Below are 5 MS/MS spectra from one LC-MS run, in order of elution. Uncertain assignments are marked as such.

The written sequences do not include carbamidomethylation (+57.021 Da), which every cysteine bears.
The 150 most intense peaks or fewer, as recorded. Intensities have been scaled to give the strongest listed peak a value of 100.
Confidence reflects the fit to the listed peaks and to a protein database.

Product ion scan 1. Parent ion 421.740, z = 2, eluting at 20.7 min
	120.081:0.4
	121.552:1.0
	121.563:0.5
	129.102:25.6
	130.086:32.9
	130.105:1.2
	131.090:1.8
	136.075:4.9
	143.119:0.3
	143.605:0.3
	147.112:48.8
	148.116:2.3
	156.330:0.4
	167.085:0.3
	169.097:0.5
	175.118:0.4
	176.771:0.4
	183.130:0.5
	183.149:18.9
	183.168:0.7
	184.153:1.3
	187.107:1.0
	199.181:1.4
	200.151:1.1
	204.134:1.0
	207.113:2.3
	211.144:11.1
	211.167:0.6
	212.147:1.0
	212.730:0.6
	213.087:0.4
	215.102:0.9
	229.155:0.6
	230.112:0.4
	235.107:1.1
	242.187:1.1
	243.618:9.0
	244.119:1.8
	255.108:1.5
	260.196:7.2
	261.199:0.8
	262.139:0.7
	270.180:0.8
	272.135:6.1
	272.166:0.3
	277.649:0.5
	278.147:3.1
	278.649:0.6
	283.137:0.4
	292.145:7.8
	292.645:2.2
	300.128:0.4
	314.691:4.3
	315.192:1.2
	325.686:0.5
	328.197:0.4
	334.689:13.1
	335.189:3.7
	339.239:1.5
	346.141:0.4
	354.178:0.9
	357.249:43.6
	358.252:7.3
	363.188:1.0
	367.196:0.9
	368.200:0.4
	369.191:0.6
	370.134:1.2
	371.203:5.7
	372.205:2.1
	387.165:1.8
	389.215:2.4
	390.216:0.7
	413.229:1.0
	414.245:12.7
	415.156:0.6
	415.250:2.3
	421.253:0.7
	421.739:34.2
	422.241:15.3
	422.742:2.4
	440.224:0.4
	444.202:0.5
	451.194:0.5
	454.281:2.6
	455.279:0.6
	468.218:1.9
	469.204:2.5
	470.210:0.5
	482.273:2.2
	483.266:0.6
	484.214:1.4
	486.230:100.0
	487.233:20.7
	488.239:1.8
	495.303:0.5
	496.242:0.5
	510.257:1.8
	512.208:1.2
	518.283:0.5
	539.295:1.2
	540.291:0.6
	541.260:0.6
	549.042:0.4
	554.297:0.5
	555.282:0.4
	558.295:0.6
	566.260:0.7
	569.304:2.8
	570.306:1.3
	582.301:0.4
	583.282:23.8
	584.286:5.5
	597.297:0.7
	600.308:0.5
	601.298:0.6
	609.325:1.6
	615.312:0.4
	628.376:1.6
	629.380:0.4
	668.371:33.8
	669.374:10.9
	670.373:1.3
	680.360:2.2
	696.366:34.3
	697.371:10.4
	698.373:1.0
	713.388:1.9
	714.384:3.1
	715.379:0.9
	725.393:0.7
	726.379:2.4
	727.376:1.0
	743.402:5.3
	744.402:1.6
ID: VDRDPIK
Match confidence: secure
Calculated monoisotopic mass: 841.4658 Da; Explained intensity: 85%; Neutral mass: 841.465 Da
Labelled peaks:
147.112 → y1
260.196 → y2
357.249 → y3
628.376 → y5
314.691 → y5^2
743.402 → y6
215.102 → b2
371.203 → b3
486.230 → b4
243.618 → b4^2
583.282 → b5
292.145 → b5^2
696.366 → b6
129.102 → y1-18
130.086 → y1-17
242.187 → y2-18
339.239 → y3-18
725.393 → y6-18
726.379 → y6-17
354.178 → b3-17
468.218 → b4-18
469.204 → b4-17
235.107 → b4-17^2
566.260 → b5-17
283.137 → b5-18^2
187.107 → a2
668.371 → a6
413.229 → precursor-17^2
421.739 → precursor^2
183.149 → internal-PI-28
211.144 → internal-PI
213.087 → internal-DP
272.135 → internal-DR
387.165 → internal-DRD
482.273 → internal-RDPI
484.214 → internal-DRDP
130.105 → y1-18+i
131.090 → y1-17+i
148.116 → y1+i
184.153 → internal-PI-28+i
212.147 → internal-PI+i
244.119 → b4^2+i
261.199 → y2+i
292.645 → b5^2+i
315.192 → y5^2+i
358.252 → y3+i
372.205 → b3+i
422.241 → precursor^2+i
422.742 → precursor^2+2i
470.210 → b4-17+i
487.233 → b4+i
488.239 → b4+2i
584.286 → b5+i
629.380 → y5+i
669.374 → a6+i
670.373 → a6+2i
697.371 → b6+i
698.373 → b6+2i
744.402 → y6+i

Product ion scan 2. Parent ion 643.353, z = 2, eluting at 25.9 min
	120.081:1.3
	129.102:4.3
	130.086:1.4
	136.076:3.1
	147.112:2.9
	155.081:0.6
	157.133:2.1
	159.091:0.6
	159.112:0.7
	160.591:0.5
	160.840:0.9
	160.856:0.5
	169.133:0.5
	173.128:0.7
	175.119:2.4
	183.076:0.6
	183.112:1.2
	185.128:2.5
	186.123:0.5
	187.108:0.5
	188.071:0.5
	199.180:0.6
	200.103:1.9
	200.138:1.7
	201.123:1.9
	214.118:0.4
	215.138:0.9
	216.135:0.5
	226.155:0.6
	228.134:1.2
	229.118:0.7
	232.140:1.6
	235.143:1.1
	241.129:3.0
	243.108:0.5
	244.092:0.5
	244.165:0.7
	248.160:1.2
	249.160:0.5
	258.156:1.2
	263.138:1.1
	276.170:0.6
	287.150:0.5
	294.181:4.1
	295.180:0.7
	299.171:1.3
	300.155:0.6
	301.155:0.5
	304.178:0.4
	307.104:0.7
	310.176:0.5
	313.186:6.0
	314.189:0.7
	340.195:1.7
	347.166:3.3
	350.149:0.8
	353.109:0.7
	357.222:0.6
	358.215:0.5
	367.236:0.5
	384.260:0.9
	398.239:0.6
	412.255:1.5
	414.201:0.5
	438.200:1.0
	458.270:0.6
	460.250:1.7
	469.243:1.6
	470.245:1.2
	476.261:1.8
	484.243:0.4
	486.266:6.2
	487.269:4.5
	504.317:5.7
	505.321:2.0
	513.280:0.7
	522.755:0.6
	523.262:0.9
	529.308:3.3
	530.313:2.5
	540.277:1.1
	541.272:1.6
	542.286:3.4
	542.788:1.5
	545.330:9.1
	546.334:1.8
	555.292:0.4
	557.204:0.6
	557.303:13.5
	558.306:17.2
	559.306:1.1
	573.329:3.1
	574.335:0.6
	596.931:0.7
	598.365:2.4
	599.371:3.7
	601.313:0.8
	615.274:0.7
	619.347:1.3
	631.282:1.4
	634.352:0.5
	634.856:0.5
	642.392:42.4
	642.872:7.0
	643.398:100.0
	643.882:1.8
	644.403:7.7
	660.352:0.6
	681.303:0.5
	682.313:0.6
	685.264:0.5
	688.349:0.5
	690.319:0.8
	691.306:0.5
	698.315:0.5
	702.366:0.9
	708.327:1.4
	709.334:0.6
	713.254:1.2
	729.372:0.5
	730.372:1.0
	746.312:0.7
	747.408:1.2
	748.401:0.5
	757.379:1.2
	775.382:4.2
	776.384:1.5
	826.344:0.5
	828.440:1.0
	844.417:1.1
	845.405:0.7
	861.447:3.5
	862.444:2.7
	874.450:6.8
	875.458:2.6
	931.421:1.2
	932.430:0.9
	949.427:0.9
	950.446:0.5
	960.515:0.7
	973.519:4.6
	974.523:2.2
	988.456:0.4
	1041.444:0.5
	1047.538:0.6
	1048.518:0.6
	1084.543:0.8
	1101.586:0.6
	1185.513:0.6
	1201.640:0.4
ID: LAQVVS[Formyl]DPSLTK
Match confidence: probable
Calculated monoisotopic mass: 1284.6925 Da; Explained intensity: 17%; Neutral mass: 1284.691 Da
Labelled peaks:
147.112 → y1
248.160 → y2
545.330 → y5
660.352 → y6
775.382 → y7
874.450 → y8
973.519 → y9
1101.586 → y10
185.128 → b2
313.186 → b3
412.255 → b4
129.102 → y1-18
130.086 → y1-17
757.379 → y7-18
1084.543 → y10-17
542.286 → y10-18^2
157.133 → a2
384.260 → a4
634.352 → precursor-18^2
299.171 → internal-AQV
398.239 → internal-AQVV
314.189 → b3+i
542.788 → y10-18^2+i
546.334 → y5+i
634.856 → precursor-18^2+i
776.384 → y7+i
875.458 → y8+i
974.523 → y9+i

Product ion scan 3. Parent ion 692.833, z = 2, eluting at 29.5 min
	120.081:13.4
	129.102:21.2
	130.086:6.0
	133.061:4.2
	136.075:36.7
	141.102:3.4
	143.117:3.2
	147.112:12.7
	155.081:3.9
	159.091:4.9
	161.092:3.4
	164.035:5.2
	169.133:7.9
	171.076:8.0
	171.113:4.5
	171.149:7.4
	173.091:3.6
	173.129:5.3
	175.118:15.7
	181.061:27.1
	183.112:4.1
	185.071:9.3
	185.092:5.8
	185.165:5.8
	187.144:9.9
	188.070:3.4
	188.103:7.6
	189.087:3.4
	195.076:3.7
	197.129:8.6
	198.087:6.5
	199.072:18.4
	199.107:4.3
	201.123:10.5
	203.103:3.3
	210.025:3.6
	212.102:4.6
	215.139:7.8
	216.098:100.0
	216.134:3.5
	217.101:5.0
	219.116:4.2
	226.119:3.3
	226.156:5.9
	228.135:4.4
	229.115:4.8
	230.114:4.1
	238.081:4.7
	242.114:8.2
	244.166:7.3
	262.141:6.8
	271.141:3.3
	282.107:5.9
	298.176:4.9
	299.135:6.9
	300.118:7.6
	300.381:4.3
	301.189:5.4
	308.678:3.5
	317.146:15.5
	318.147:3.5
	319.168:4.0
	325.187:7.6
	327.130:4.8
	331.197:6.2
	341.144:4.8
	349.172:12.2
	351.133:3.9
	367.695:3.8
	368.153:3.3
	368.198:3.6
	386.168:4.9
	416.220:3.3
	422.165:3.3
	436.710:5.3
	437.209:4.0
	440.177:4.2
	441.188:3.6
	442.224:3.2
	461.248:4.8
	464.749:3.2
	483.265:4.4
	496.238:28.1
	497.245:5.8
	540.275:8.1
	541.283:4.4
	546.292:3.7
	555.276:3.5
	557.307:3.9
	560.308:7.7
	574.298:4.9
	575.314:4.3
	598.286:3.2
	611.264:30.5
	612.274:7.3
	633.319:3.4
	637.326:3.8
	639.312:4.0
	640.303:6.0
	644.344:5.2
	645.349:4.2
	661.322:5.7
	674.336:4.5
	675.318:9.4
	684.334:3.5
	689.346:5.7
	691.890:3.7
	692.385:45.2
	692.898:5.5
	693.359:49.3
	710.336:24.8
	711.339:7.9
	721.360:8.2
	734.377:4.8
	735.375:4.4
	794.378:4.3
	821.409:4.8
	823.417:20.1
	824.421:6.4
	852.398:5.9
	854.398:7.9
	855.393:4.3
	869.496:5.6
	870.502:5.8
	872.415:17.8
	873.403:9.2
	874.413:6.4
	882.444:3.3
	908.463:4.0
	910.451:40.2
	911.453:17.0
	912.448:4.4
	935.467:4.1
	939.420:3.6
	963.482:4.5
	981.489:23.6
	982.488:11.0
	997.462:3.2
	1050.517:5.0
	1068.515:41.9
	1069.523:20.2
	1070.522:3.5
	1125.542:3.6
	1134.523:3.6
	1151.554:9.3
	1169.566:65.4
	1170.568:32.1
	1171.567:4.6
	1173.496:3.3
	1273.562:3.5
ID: SQTSASLVDFSS[Formyl]K
Match confidence: favoured
Also possible: SQTSASLVDFS[Formyl]SK, outside chance
These differ only in where the modification sits.
Neutral mass: 1383.651 Da
Labelled peaks for the leading candidate:
147.112 → y1
262.141 → y2
349.172 → y3
496.238 → y4
611.264 → y5
710.336 → y6
823.417 → y7
910.451 → y8
981.489 → y9
1068.515 → y10
1169.566 → y11
216.098 → b2
317.146 → b3
129.102 → y1-18
130.086 → y1-17
963.482 → y9-18
1050.517 → y10-18
1151.554 → y11-18
640.303 → y12-18^2
198.087 → b2-18
199.072 → b2-17
299.135 → b3-18
300.118 → b3-17
386.168 → b4-18
188.103 → a2
161.092 → internal-TS-28
171.076 → internal-TS-18
173.129 → internal-SL-28
183.112 → internal-SL-18
189.087 → internal-TS
201.123 → internal-SL
212.102 → internal-QT-18
230.114 → internal-QT
120.081 → immonium F
217.101 → b2+i
318.147 → b3+i
497.245 → y4+i
711.339 → y6+i
824.421 → y7+i
911.453 → y8+i
912.448 → y8+2i
982.488 → y9+i
1069.523 → y10+i
1070.522 → y10+2i
1170.568 → y11+i
1171.567 → y11+2i

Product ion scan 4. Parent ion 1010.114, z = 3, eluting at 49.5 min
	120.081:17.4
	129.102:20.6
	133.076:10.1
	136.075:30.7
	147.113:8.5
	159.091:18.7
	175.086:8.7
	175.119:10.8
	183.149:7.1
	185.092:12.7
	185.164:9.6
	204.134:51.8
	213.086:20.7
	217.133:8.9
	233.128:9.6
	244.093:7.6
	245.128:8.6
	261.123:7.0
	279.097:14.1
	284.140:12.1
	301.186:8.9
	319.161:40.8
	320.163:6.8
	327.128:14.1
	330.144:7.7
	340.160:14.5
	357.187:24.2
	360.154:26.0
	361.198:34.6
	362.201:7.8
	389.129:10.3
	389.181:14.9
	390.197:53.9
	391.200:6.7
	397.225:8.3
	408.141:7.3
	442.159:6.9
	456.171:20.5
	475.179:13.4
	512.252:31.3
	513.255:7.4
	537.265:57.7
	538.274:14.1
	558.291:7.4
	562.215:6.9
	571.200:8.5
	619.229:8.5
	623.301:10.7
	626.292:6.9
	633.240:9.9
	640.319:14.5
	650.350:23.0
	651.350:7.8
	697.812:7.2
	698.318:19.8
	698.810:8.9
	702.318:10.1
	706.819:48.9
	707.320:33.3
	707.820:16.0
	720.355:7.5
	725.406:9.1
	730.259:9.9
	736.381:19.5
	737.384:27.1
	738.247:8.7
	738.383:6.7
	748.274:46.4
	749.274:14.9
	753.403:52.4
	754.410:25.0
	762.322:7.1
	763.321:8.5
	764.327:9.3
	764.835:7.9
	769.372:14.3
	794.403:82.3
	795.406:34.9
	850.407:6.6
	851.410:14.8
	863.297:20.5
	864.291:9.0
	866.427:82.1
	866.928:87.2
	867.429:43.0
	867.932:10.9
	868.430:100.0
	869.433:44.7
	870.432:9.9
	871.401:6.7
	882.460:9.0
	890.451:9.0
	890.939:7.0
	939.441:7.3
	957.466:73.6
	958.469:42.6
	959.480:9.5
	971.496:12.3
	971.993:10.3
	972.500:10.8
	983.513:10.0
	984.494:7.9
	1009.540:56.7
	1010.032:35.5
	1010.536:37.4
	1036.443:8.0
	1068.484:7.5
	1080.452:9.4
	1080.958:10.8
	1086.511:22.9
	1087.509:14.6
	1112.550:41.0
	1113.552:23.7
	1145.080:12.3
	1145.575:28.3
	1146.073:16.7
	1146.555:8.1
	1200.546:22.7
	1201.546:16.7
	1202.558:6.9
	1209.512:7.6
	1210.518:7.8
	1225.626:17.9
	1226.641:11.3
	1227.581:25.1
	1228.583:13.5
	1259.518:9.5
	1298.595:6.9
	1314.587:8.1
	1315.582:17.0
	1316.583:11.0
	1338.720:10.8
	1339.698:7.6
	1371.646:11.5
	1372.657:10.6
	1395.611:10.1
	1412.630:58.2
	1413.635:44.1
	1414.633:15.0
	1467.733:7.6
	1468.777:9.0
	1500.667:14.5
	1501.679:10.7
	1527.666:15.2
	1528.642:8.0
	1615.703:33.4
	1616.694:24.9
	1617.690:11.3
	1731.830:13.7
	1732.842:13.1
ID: KNNPWLDPFDSGEDPDNEYGSLFADGK as its M+1 isotope
Match confidence: secure
Calculated monoisotopic mass: 3026.3206 Da; Explained intensity: 63%; Neutral mass: 3027.320 Da (M+1 peak)
Labelled peaks:
147.113 → y1
204.134 → y2
319.161 → y3
390.197 → y4
537.265 → y5
650.350 → y6
737.384 → y7
794.403 → y8
957.466 → y9
1086.511 → y10
1200.546 → y11
1315.582 → y12
1412.630 → y13
706.819 → y13^2
1527.666 → y14
764.327 → y14^2
1080.452 → y20^2
357.187 → b3
640.319 → b5
753.403 → b6
868.430 → b7
1112.550 → b9
1227.581 → b10
1371.646 → b12
1500.667 → b13
1615.703 → b14
129.102 → y1-18
720.355 → y7-17
1395.611 → y13-17
697.812 → y13-18^2
340.160 → b3-17
736.381 → b6-17
851.410 → b7-17
725.406 → a6
185.092 → internal-DP-28
213.086 → internal-DP
217.133 → internal-PF-28
244.093 → internal-NE
245.128 → internal-PF
284.140 → internal-PW
327.128 → internal-PDN
360.154 → internal-DPF
389.129 → internal-DSGE
397.225 → internal-PWL
442.159 → internal-DPDN
456.171 → internal-PDNE
475.179 → internal-DPFD
512.252 → internal-PWLD
120.081 → immonium F
136.075 → immonium Y
159.091 → immonium W
320.163 → y3+i
391.200 → y4+i
513.255 → internal-PWLD+i
651.350 → y6+i
698.318 → y13-18^2+i
707.320 → y13^2+i
707.820 → y13^2+2i
738.383 → y7+i
754.410 → b6+i
764.835 → y14^2+i
795.406 → y8+i
869.433 → b7+i
870.432 → b7+2i
958.469 → y9+i
959.480 → y9+2i
1080.958 → y20^2+i
1087.509 → y10+i
1113.552 → b9+i
1201.546 → y11+i
1202.558 → y11+2i
1228.583 → b10+i
1316.583 → y12+i
1372.657 → b12+i
1413.635 → y13+i
1414.633 → y13+2i
1501.679 → b13+i
1616.694 → b14+i
1617.690 → b14+2i

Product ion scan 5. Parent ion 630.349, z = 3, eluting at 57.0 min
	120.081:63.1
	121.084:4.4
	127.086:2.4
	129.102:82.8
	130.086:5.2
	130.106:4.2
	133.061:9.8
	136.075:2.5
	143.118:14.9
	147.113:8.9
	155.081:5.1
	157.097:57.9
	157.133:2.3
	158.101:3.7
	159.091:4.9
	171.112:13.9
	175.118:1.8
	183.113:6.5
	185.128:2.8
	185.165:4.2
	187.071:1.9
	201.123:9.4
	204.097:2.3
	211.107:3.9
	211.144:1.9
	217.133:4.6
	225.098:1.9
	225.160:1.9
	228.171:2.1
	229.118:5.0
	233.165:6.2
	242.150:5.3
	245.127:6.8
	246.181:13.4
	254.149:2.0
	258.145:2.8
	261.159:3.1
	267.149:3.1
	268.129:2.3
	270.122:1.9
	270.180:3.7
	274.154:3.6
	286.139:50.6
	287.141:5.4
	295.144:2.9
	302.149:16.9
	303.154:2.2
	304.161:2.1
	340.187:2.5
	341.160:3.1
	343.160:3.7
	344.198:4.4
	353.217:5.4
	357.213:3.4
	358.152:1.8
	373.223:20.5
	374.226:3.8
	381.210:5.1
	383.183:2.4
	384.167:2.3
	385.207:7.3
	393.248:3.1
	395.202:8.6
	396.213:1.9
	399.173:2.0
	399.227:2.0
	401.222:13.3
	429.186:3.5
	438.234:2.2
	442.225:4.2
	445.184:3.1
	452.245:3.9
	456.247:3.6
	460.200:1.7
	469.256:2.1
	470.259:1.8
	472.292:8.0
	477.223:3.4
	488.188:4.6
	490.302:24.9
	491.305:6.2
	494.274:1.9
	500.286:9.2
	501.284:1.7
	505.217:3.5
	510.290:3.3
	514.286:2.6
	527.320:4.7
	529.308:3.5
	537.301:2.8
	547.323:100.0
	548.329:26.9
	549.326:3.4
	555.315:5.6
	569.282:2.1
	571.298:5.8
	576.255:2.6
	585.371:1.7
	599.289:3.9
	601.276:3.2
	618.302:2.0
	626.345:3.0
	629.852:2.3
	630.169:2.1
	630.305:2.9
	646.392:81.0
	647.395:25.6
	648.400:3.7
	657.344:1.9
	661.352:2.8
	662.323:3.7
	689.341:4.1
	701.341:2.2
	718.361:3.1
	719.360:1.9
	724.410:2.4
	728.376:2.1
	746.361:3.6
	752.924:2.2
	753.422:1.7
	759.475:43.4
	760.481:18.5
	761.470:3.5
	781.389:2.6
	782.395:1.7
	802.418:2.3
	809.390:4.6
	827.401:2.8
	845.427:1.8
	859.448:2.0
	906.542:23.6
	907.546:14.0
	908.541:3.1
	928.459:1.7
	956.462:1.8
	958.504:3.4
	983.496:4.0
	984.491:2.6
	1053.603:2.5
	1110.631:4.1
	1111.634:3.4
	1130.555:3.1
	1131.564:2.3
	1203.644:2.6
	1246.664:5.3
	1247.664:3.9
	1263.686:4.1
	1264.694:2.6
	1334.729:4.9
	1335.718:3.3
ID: GVEVGLAH[Oxidation]GFFLVGPFVK
Match confidence: probable
Calculated monoisotopic mass: 1888.0247 Da; Explained intensity: 78%; Neutral mass: 1888.025 Da
Labelled peaks:
147.113 → y1
246.181 → y2
393.248 → y3
490.302 → y4
547.323 → y5
646.392 → y6
759.475 → y7
906.542 → y8
1053.603 → y9
1110.631 → y10
1263.686 → y11
1334.729 → y12
724.410 → y13^2
752.924 → y14^2
157.097 → b2
286.139 → b3
385.207 → b4
442.225 → b5
555.315 → b6
626.345 → b7
983.496 → b10
1130.555 → b11
130.086 → y1-17
228.171 → y2-18
472.292 → y4-18
1246.664 → y11-17
268.129 → b3-18
537.301 → b6-18
129.102 → a2
258.145 → a3
357.213 → a4
527.320 → a6
127.086 → internal-GP-28
143.118 → internal-GL-28
155.081 → internal-GP
157.133 → internal-LA-28
171.112 → internal-GL
185.128 → internal-LA
201.123 → internal-VE-28
211.107 → internal-VE-18
217.133 → internal-PF-28
225.098 → internal-AH[Oxidation]
229.118 → internal-VE
233.165 → internal-FL-28
242.150 → internal-GLA
245.127 → internal-PF
254.149 → internal-VGP
261.159 → internal-FL
267.149 → internal-FF-28
270.180 → internal-VGL
295.144 → internal-FF
302.149 → internal-GPF
344.198 → internal-PFV
358.152 → internal-H[Oxidation]GF
395.202 → internal-GLAH[Oxidation]
429.186 → internal-AH[Oxidation]GF
505.217 → internal-H[Oxidation]GFF
120.081 → immonium F
121.084 → immonium F+i
130.106 → a2+i
158.101 → b2+i
287.141 → b3+i
303.154 → internal-GPF+i
491.305 → y4+i
548.329 → y5+i
647.395 → y6+i
648.400 → y6+2i
753.422 → y14^2+i
760.481 → y7+i
907.546 → y8+i
908.541 → y8+2i
1111.634 → y10+i
1131.564 → b11+i
1247.664 → y11-17+i
1264.694 → y11+i

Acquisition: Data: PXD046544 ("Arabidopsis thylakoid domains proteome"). The analysed material came from Arabidopsis thaliana. Thylakoids from rosettes solubilised with digitonin, fractions pelleted by differential centrifugation; short SDS-PAGE, in-gel trypsin digestion; C18 nanoLC 60 min gradient, Q Exactive HF data-dependent MS/MS, iRT peptides spiked. Recorded for this sample: strain: Col-0; genotype: wild type; material: thylakoid stroma lamellae fraction. Protease for the digest: trypsin. Fragmentation: HCD.